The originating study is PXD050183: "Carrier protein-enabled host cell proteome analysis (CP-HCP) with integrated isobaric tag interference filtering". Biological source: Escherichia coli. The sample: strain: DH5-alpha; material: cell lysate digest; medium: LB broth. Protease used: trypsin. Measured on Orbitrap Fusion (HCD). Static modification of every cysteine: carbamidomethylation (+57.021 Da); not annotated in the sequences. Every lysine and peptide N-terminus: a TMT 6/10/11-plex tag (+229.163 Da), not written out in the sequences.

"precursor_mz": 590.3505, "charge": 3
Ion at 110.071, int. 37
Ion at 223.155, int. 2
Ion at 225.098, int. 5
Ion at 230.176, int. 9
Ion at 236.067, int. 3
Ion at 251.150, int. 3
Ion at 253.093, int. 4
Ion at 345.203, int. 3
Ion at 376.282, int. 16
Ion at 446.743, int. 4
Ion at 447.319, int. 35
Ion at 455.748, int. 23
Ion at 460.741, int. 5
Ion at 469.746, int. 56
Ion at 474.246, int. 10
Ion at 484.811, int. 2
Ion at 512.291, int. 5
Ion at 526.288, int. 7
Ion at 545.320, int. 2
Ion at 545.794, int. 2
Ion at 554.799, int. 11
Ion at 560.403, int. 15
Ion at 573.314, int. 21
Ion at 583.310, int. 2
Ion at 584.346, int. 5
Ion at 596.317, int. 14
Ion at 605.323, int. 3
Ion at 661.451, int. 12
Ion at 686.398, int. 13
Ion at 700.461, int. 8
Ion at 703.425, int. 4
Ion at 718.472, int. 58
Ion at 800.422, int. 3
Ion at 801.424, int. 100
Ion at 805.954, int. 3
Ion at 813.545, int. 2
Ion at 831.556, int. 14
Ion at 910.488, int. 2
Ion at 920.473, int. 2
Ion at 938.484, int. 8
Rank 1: DEVIDHLGTIAK
Probability: 0.99
Mods: only the fixed ones; Molecular formula: C73[13C]8H135N17[15N]2O24; Calculated monoisotopic mass: 1768.0136 Da; Protein: Chaperone protein HtpG (htpG, P0A6Z5); Residues: 88-99; Protein's organism: Escherichia coli; Stretches of unproven order: none
Peak identities: 801.42 -> b5 | 718.47 -> y5 | 469.75 -> b6^2 | 110.07 -> immonium H | 447.32 -> y2 | 573.31 -> b3 | 376.28 -> y1 | 560.40 -> y3 | 596.32 -> b9-H2O^2 | 831.56 -> y6 | 686.40 -> b4 | 661.45 -> y4 | 554.80 -> b8^2 | 474.25 -> b2 | 938.48 -> b6 | 700.46 -> y5-H2O | 526.29 -> b7^2 | 584.35 -> precursor-H2O^3 | 460.74 -> b6-H2O^2 | 225.10 -> int. DH-CO | 253.09 -> int. DH | 345.20 -> b1 | 605.32 -> b9^2 | 251.15 -> int. HL | 545.32 -> a3 | 920.47 -> b6-H2O | 484.81 -> y7^2 | 223.16 -> int. HL-CO | 910.49 -> a6 | 813.55 -> y6-H2O | 545.79 -> b8-H2O^2